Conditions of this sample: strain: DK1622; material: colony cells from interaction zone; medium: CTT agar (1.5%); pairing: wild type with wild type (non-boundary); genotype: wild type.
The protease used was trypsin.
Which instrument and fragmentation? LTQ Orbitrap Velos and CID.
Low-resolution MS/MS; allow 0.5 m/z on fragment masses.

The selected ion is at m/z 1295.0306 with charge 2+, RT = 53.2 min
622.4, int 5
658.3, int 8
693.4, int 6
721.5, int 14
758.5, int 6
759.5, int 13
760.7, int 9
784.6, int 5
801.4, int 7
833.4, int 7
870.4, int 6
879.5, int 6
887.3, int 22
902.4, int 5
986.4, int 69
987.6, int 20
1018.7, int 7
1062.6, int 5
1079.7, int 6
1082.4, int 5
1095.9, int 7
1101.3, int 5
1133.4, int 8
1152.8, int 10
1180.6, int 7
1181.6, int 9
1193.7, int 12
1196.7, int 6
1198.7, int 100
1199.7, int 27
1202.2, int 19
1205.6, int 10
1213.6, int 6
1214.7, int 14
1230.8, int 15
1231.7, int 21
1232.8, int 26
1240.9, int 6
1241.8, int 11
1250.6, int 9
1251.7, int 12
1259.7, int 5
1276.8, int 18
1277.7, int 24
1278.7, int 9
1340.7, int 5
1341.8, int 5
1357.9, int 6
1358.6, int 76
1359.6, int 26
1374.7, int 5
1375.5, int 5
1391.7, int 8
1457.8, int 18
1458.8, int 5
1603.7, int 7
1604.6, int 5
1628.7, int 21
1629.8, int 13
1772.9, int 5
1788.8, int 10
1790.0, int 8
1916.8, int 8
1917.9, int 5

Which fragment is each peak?
mz,ion
658.3,y5
759.5,y6
887.3,y7
986.4,y8
1198.7,y10
1358.6,y11
1457.8,y12
1628.7,y14
1788.8,y15
1916.8,y17
1152.8,y20++
1202.2,y21++
1259.7,y22++
801.4,b8
1018.7,b10
1231.7,b12
1391.7,b13
1603.7,b15
870.4,y7-NH3
1180.6,y10-H2O
1181.6,y10-NH3
1340.7,y11-H2O
1250.6,y22-H2O++
1213.6,b12-H2O
1214.7,b12-NH3
1374.7,b13-NH3
987.6,y8 13C
1199.7,y10 13C
1359.6,y11 13C
1458.8,y12 13C
1604.6,b15 13C
1629.8,y14 13C
1790.0,y15 13C
1917.9,y17 13C

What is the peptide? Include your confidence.
ADVLNC(cam)GAC(cam)GNVC(cam)PDVQTC(cam)HEGR [very high, 99%]